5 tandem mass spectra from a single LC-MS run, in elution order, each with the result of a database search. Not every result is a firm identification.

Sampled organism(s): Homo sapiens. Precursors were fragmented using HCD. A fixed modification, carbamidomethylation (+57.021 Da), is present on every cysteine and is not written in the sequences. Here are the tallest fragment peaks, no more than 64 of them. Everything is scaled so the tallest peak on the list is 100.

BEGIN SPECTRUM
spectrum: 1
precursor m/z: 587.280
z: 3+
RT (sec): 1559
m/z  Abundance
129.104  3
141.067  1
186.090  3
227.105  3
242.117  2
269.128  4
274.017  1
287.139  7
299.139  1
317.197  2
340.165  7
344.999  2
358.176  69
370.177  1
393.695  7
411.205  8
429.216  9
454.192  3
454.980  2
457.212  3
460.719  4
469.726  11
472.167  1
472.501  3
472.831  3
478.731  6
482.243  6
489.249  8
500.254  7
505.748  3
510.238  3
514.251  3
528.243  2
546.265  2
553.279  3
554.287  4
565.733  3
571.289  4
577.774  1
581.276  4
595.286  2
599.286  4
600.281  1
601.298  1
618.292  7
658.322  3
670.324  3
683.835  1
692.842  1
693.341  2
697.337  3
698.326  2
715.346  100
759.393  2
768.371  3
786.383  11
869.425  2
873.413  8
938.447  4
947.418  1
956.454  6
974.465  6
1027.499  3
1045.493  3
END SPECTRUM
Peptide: GGATAAAASGATSAPEGDAAR (near certain)
Organism: Homo sapiens
Residues whose order the peaks leave open: G1-A3, G17-D18, A19-R21
Matched peaks:
317.197: y(3)
489.249: y(5)
618.292: y(6)
393.695: y(8)++
873.413: y(9)
595.286: y(13)++
186.090: b(3)
287.139: b(4)
358.176: b(5)
429.216: b(6)
500.254: b(7)
571.289: b(8)
658.322: b(9)
715.346: b(10)
786.383: b(11)
974.465: b(13)
1045.493: b(14)
600.281: y(6)-H2O
698.326: y(7)-NH3
478.731: y(10)-H2O++
514.251: y(11)-H2O++
692.842: y(16)-H2O++
269.128: b(4)-H2O
340.165: b(5)-H2O
411.205: b(6)-H2O
482.243: b(7)-H2O
553.279: b(8)-H2O
697.337: b(10)-H2O
768.371: b(11)-H2O
869.425: b(12)-H2O
956.454: b(13)-H2O
1027.499: b(14)-H2O
581.276: parent-H2O+++
227.105: internal PE
693.341: y(16)-H2O++ isotope

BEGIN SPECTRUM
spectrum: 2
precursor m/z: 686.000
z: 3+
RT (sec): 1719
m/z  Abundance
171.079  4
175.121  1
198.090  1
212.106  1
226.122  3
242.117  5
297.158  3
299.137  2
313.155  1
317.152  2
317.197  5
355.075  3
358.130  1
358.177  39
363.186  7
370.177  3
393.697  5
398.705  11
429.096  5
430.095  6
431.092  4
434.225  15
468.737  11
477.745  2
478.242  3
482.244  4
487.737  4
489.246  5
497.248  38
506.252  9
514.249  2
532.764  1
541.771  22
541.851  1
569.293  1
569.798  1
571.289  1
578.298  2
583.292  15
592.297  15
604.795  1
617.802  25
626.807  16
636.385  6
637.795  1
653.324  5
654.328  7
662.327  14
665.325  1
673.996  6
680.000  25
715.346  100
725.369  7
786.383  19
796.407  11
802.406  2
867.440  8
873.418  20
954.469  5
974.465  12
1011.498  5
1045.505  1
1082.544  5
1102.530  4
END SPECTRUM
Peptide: PGAAGGATAAAASGATSAPEGDAAR (near certain)
Organism: Homo sapiens
Residues whose order the peaks leave open: P1-A3, G5-A7, P19-E20, G21-D22
Matched peaks:
175.121: y(1)
317.197: y(3)
489.246: y(5)
715.346: y(7)
358.177: y(7)++
786.383: y(8)
393.697: y(8)++
873.418: y(9)
974.465: y(10)
487.737: y(10)++
1045.505: y(11)
1102.530: y(12)
226.122: b(3)
297.158: b(4)
482.244: b(7)
583.292: b(8)
654.328: b(9)
725.369: b(10)
796.407: b(11)
867.440: b(12)
954.469: b(13)
1011.498: b(14)
1082.544: b(15)
514.249: y(11)-H2O++
680.000: parent-H2O+++
317.152: internal SGAT

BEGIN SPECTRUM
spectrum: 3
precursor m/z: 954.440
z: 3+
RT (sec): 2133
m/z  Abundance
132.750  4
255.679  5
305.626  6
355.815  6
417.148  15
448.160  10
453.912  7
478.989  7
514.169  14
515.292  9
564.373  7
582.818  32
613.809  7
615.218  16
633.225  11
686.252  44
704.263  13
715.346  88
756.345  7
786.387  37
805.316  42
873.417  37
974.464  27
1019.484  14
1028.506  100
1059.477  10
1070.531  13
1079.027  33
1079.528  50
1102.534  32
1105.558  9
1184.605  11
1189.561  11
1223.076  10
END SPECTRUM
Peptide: SASATDTATPGAAGGATAAAASGATSAPEGDAAR (toss-up)
Matched peaks:
715.346: y(7)
786.387: y(8)
873.417: y(9)
974.464: y(10)
1102.534: y(12)
1189.561: y(13)
1028.506: y(25)++
1079.027: y(26)++
1019.484: y(25)-H2O++
1079.528: y(26)++ isotope

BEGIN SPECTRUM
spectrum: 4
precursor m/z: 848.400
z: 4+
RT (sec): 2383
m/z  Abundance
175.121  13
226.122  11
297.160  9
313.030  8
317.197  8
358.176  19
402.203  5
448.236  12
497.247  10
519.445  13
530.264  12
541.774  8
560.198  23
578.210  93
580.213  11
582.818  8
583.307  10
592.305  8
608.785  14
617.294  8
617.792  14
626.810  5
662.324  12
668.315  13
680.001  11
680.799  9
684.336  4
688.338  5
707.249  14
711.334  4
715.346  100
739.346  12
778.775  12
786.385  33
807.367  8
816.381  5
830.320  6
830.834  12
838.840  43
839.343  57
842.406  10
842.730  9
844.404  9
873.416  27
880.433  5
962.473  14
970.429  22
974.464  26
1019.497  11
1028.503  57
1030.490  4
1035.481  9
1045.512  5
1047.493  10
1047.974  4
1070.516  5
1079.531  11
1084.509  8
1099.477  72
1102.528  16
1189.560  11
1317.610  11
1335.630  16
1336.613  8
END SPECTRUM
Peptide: STAAAQSASATDTATPGAAGGATAAAASGATSAPEGDAAR (very likely)
Organism: Homo sapiens
Residues whose order the peaks leave open: S1-A5, S9-T15, P16-A19, G20-A27, P34-D37
Matched peaks:
175.121: y(1)
317.197: y(3)
715.346: y(7)
358.176: y(7)++
786.385: y(8)
873.416: y(9)
974.464: y(10)
1045.512: y(11)
1102.528: y(12)
1189.560: y(13)
880.433: y(21)++
1028.503: y(25)++
402.203: b(5)
530.264: b(6)
617.294: b(7)
688.338: b(8)
1335.630: b(15)
1084.509: y(12)-H2O
1019.497: y(25)-H2O++
1070.516: y(26)-NH3++
1317.610: b(15)-H2O
226.122: internal PGA
297.160: internal PGAA

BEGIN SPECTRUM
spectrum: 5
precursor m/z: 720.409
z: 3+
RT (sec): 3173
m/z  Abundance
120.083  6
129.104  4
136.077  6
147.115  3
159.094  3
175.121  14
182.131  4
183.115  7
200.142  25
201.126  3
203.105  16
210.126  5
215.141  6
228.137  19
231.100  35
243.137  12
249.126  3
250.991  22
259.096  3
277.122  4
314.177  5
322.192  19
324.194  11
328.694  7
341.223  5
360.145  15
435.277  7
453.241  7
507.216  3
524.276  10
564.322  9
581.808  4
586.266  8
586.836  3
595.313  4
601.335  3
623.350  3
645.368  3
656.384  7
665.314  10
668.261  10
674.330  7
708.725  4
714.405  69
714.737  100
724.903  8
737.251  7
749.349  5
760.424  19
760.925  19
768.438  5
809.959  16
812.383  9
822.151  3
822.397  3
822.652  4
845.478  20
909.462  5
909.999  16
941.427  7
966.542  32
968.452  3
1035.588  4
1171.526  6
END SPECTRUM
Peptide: ARLEAVATQLRGQGYKEIR (very likely)
Residues whose order the peaks leave open: A1-R2, T8-I18
Matched peaks:
175.121: y(1)
724.903: y(12)++
760.424: y(13)++
809.959: y(14)++
845.478: y(15)++
909.999: y(16)++
966.542: y(17)++
623.350: b(6)-NH3
714.405: parent-H2O+++
714.737: parent-NH3+++
215.141: internal LE-CO
243.137: internal LE
136.077: Imm-Y
760.925: y(13)++ isotope